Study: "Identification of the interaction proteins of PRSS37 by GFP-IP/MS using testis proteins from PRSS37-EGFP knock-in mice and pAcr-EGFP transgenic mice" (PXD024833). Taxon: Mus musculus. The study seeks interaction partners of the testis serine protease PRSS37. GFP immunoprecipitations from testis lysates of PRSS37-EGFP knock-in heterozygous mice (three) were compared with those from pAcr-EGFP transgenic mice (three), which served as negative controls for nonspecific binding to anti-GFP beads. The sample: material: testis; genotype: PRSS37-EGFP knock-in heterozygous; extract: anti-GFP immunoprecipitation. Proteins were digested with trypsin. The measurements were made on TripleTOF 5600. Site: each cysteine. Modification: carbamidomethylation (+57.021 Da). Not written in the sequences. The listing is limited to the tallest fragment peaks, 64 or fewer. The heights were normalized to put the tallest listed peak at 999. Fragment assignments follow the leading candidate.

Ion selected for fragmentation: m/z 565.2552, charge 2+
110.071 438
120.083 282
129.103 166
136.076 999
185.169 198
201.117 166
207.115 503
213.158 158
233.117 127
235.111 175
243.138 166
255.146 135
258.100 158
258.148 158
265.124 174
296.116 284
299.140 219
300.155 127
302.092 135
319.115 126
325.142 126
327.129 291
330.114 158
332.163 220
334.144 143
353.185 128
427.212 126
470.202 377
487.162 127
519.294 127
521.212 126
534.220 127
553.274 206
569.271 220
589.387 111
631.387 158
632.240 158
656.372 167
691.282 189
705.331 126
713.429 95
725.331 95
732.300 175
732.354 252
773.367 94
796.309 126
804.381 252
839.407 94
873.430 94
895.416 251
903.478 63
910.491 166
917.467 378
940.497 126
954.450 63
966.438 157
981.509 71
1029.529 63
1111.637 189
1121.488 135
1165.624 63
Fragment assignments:
470.202,y3 +CYK
569.271,y4 +V
895.416,y6 +YY
966.438,y7 +A
235.111,b2 +YA
129.103,y1-H2O
207.115,a2
136.076,imm. Y
Peptide: YAYYVCYK (95%)
Share of listed intensity explained: 25%
Cleavages seen: 4 of 7
Organism: Mus musculus
Measured neutral mass: 1128.496 Da